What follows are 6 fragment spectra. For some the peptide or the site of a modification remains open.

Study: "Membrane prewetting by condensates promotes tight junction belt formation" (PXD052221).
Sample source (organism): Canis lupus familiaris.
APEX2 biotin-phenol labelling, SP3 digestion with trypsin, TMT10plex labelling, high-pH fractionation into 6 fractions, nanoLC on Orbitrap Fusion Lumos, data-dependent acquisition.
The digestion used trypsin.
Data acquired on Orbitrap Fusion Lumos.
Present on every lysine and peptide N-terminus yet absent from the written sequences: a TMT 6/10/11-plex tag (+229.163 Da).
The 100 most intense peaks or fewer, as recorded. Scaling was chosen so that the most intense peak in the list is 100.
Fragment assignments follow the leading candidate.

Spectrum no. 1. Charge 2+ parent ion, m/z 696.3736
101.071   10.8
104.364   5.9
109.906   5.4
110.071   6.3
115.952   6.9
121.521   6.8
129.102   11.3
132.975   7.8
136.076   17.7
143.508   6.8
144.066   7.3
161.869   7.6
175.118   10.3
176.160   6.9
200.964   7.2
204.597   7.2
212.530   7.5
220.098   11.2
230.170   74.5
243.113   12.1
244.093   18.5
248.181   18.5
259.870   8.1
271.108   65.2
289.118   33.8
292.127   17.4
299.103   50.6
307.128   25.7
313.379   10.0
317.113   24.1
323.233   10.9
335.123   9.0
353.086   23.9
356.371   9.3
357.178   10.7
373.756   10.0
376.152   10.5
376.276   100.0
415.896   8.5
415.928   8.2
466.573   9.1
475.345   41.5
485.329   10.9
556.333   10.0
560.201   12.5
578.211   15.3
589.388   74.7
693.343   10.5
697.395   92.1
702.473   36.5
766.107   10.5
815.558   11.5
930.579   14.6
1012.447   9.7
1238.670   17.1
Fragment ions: -
ID: none found

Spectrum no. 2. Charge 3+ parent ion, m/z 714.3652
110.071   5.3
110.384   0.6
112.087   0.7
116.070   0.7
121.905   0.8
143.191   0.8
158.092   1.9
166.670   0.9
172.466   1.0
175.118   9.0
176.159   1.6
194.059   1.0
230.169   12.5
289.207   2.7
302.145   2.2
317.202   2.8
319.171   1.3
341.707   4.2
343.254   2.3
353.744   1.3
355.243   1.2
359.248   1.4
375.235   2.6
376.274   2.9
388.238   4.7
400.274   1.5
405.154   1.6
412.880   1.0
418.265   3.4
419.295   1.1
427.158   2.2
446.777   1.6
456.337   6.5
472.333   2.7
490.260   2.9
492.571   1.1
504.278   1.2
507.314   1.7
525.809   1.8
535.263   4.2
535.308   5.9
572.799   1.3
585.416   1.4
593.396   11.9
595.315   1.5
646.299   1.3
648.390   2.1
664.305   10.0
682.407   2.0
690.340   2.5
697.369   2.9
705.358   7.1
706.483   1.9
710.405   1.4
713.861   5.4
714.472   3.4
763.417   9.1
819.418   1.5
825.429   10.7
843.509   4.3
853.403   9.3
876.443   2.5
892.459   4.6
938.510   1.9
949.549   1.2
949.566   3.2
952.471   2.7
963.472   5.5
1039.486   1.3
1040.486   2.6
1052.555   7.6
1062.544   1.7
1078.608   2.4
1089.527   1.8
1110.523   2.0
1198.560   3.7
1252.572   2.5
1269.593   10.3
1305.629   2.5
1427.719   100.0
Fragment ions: -
ID: unidentified

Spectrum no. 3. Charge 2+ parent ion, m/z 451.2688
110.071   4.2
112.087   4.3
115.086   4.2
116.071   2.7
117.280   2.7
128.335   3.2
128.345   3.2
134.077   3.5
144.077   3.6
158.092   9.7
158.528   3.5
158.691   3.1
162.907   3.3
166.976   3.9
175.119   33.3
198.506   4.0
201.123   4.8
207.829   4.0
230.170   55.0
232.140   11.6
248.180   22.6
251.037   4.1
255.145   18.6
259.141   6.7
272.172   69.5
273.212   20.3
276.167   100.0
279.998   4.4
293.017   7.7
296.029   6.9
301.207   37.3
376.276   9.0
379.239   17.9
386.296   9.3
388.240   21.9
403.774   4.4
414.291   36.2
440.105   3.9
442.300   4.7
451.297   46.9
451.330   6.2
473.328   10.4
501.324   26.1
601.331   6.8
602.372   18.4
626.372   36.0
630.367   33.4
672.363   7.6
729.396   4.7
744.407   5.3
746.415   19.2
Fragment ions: -
ID: not identified

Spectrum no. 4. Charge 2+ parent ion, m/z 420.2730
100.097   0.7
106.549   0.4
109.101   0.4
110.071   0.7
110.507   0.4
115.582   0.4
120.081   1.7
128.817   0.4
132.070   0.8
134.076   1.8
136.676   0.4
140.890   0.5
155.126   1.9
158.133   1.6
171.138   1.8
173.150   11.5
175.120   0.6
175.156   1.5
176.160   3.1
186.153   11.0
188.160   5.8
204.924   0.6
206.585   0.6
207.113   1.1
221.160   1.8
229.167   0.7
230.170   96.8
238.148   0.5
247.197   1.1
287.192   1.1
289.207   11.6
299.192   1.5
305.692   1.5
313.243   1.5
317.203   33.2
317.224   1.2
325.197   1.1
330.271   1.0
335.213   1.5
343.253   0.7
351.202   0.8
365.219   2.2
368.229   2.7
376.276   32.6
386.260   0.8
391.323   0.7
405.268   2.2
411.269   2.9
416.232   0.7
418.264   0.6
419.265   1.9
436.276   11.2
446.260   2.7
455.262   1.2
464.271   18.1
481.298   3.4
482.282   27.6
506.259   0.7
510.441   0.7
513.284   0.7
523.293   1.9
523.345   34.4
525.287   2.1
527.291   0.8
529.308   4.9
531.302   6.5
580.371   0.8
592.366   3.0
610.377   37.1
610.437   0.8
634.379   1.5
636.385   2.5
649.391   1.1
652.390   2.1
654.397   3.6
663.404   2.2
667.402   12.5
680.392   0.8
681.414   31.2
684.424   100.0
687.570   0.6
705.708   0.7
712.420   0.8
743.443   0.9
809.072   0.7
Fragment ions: -
ID: no peptide assigned

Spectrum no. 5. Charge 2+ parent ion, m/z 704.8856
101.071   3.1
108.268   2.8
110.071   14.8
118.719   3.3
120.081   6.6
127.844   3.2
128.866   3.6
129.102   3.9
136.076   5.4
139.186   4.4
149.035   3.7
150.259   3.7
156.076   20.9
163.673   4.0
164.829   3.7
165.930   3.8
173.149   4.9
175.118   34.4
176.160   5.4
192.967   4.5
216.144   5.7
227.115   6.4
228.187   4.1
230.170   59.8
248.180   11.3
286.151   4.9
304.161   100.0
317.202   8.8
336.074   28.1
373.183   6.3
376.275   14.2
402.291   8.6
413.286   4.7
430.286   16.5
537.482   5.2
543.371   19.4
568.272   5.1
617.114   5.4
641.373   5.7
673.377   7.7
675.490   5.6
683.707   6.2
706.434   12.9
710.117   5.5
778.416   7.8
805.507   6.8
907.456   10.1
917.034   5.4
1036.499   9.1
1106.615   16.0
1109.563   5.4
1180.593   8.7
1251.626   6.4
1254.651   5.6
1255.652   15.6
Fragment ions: -
ID: not identified

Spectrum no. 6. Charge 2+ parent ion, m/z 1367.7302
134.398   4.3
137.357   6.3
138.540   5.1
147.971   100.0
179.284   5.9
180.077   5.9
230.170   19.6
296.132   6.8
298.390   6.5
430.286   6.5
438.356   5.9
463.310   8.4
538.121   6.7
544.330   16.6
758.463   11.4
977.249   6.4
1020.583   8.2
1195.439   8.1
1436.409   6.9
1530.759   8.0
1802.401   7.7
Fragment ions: y2 at 463.310, y7 at 1020.583, b2 at 430.286, b3 at 544.330, b5 at 758.463, b13 at 1530.759, whole tag at 230.170
ID: TVNLTGTGSPEEDALTSLQQSK
Confidence: 0.90